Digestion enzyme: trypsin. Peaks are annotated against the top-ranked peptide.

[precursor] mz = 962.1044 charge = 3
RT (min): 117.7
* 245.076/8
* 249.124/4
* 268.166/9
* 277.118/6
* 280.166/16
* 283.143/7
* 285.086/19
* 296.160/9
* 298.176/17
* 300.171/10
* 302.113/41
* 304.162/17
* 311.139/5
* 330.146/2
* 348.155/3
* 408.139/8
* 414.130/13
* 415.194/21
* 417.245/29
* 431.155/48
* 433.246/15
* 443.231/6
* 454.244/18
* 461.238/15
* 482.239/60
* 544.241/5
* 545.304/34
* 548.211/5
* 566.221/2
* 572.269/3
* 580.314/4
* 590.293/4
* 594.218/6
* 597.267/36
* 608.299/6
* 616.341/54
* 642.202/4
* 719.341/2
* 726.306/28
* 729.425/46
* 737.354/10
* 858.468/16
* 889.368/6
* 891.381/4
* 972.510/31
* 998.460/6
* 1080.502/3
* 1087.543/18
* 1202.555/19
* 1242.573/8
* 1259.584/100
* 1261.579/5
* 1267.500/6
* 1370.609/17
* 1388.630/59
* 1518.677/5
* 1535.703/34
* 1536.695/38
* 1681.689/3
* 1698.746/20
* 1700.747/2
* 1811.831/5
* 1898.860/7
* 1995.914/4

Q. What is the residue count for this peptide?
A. Length: 24 residues.

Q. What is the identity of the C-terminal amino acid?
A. Arginine, i.e. R.

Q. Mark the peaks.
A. 245.076 internal DE, 249.124 internal FE-CO, 268.166 a3+, 277.118 internal FE, 280.166 internal PSL-H2O, 283.143 internal YF-CO, 296.160 b3+, 298.176 internal PSL, 300.171 internal IW, 302.113 internal WD, 304.162 y2+, 311.139 internal YF, 330.146 internal YPS-H2O, 348.155 internal YPS, 408.139 internal DEY, 415.194 internal IWD, 417.245 y3+, 431.155 internal WDE, 454.244 a4+, 461.238 internal YPSL, 482.239 b4+, 544.241 internal IWDE, 545.304 y4+, 594.218 internal WDEY, 597.267 b5+, 616.341 y5+, 726.306 b6+, 729.425 y6+, 737.354 internal PSLYFE, 858.468 y7+, 889.368 b7+, 972.510 y8+, 998.460 y17++, 1087.543 y9+, 1202.555 y10+, 1242.573 y11-NH3+, 1259.584 y11+, 1370.609 y12-H2O+, 1388.630 y12+, 1518.677 y13-NH3+, 1535.703 y13+, 1536.695 y13+ isotope, 1698.746 y14+, 1811.831 y15+, 1898.860 y16+, 1995.914 y17+

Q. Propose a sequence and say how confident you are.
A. (-17.03)-QAIWDEYPSLYFEGDDNELAQLER [firm]

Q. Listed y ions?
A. y2, y3, y4, y5, y6, y7, y8, y9, y10, y11, y12, y13, y14, y15, y16 and y17.

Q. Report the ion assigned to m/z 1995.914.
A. Peak m/z 1995.914 -> y17+: the last 17 residues (PSLYFEGDDNELAQLER), charge 1+.